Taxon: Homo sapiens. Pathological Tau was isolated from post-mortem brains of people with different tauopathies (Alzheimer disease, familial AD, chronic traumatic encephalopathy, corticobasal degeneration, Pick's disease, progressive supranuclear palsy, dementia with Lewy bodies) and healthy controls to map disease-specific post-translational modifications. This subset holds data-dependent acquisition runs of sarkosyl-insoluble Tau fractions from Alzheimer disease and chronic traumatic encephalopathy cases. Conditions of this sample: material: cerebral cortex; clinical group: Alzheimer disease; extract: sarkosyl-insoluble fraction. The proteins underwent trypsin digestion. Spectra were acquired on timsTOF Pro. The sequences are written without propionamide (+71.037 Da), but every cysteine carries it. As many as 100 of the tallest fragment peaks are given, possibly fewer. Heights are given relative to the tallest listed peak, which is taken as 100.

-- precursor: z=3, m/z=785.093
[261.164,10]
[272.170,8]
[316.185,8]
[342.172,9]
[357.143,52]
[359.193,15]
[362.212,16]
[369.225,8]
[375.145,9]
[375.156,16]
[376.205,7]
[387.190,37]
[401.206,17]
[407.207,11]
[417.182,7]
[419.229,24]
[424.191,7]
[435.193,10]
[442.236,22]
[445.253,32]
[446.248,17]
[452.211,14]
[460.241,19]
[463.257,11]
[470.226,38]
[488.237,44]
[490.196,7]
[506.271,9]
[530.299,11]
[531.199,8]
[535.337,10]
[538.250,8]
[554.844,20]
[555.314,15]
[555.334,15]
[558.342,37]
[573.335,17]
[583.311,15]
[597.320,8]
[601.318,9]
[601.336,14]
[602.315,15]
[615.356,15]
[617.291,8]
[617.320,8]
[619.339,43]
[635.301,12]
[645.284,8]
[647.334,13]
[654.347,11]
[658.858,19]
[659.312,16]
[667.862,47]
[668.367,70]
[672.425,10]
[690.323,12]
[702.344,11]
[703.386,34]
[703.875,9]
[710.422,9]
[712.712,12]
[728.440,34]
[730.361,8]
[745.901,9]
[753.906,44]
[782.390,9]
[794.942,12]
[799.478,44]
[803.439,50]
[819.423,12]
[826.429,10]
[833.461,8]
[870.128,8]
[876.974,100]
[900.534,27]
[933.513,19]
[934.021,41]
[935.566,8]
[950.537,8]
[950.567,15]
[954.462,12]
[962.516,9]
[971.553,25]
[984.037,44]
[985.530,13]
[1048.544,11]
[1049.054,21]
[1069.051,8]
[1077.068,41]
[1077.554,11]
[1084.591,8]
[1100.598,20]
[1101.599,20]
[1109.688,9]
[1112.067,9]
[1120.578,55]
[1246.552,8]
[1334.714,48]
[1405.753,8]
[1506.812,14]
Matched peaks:
y4: 445.253
y5: 558.342
y7: 728.440
y8: 799.478
y9: 900.534
y10: 971.553
y11: 1100.598
y12^2: 619.339
y13: 1334.714
y13^2: 667.862
y14: 1405.753
y14^2: 703.386
y15: 1506.812
y15^2: 753.906
y16^2: 803.439
y17^2: 876.974
y18^2: 933.513
y19^2: 984.037
y20^2: 1048.544
y21^2: 1077.068
y22^2: 1120.578
b4: 387.190
b5: 488.237
b6: 601.318
y13-H2O^2: 658.858
y22-NH3^2: 1112.067
b5-H2O: 470.226
b6-H2O: 583.311
a4: 359.193
a5: 460.241
internal-GETI: 401.206
internal-FVTA: 419.229
y13^2 13C: 668.367
y18^2 13C: 934.021
y20^2 13C: 1049.054
y11 13C: 1101.599
Plausible peptides:
  ISGETIFVTAPHEATAGIIGVNR: 0.99
Formula: C104H169N29O33
Calculated mass: 2352.2438 Da
Bond coverage: 18 of 22
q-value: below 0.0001
From protein: Clathrin heavy chain 1 (CLTC, Q00610)
Residues: 298-320
Species: Homo sapiens
Precursor neutral mass: 2352.257 Da
Residues the ladder does not order: G17-I18, G20-R23